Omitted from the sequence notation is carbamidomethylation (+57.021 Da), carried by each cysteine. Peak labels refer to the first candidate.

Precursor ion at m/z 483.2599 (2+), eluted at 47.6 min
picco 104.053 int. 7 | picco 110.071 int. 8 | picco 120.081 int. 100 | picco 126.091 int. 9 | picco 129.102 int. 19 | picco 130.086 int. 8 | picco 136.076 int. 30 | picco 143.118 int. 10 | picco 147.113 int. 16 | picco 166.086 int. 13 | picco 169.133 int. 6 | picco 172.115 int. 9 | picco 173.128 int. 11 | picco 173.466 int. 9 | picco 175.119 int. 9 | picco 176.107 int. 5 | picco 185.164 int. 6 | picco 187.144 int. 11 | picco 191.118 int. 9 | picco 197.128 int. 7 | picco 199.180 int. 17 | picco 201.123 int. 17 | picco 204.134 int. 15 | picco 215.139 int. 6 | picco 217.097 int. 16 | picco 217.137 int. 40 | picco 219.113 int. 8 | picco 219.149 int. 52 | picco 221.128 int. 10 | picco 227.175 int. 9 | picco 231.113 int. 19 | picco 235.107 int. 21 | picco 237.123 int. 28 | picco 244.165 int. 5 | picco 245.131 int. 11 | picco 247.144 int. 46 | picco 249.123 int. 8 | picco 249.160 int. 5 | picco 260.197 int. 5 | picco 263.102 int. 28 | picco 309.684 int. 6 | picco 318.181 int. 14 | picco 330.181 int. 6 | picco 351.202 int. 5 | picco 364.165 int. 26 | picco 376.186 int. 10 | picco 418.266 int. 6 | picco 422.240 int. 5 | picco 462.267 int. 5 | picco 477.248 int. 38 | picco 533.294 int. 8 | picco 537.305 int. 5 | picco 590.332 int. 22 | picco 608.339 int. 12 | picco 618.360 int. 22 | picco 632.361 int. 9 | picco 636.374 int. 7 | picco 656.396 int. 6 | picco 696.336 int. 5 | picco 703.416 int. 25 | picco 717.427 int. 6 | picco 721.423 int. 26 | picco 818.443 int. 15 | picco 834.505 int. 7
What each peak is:
Imm-F	120.081
y1-H2O+	129.102
y1-NH3+	130.086
y1+	147.113
y2+	204.134
a2+	235.107
b2+	263.102
y3+	364.165
b3+	376.186
y4+	477.248
y5+	590.332
y6+	703.416
y7+	818.443
Shortlist:
- FDLILCGK, probability 0.98
Calculated mass: 964.5052 Da | Share of listed intensity explained: 36% | Backbone bonds with an ion: 7 of 7 | Neutral mass: 964.505 Da

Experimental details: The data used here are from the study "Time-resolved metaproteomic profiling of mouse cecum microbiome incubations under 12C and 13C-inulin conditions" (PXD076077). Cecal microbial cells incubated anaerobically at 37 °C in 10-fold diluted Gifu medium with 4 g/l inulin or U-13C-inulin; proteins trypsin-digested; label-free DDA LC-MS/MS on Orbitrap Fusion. Cleaved with trypsin. Recorded with HCD fragmentation (instrument: Orbitrap Fusion).